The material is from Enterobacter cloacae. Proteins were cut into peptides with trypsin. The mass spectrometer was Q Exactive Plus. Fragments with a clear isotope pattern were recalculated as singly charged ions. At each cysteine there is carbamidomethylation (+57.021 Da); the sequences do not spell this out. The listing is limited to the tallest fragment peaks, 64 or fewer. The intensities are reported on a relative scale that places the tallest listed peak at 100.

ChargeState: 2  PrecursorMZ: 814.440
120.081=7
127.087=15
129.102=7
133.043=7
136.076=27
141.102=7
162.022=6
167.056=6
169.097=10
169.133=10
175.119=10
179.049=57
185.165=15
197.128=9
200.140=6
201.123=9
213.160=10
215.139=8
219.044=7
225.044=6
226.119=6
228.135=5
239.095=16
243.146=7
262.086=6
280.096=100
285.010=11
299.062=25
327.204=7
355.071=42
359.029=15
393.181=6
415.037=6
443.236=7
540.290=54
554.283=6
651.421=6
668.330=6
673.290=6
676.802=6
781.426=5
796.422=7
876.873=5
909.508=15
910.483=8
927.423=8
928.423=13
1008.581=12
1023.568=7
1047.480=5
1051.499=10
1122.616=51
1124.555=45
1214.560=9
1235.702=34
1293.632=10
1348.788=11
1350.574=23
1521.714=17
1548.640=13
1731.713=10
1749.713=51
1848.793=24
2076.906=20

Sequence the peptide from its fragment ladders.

With m/z 814.440 and charge 2+, the precursor has a neutral mass of 1626.865 Da.

y ions: C-terminus first, starting mass water plus a proton (19.018):
y1 179.049: +160.031 = C(+57.02)
y2 280.096: +101.047 = T
y3 393.181: +113.085 = L/I
Interval from the last y ion to the full peptide (MH+): 1234.69 = a stretch that the mass alone does not identify

b fragments, read from the N-terminus, starting with one proton (1.007):
b2 213.160: +212.153 = a mass that would fit L/I + V
b3 327.204: +114.044 = N
b? 651.421: +324.217 = a stretch that the mass alone does not identify
b? 909.508: +258.087 = maybe E + E
b? 1008.581: +99.073 = V
b? 1122.616: +114.035 = N
b? 1235.702: +113.086 = L/I
b? 1348.788: +113.086 = L/I
From the last b ion to the whole peptide (MH+, less water): 261.07 = a mass that would fit C(+57.02) + T, or M(+15.99) + N

Sequence with mass gaps: [212.153 Da]N[324.217 Da][258.087 Da]VNLLTC. Mass does not tell L from I, so L stands for either.

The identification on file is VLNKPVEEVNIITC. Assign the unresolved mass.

- VL: calculated 212.152, observed 212.153
- KPV: calculated 324.216, observed 324.217
- EE: calculated 258.085, observed 258.087
Whole peptide: calculated 1626.865 Da, measured 1626.865.

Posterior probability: 99%
Peaks accounted for: 179.049 y(1) | 280.096 y(2) | 393.181 y(3) | 213.160 b(2) | 327.204 b(3) | 651.421 b(6) | 909.508 b(8) | 1008.581 b(9) | 1122.616 b(10) | 1235.702 b(11) | 1348.788 b(12) | 262.086 y(2)-18 | 185.165 a(2) | 554.283 internal-PVEEV | 668.330 internal-PVEEVN | 133.043 Imm-C(cam)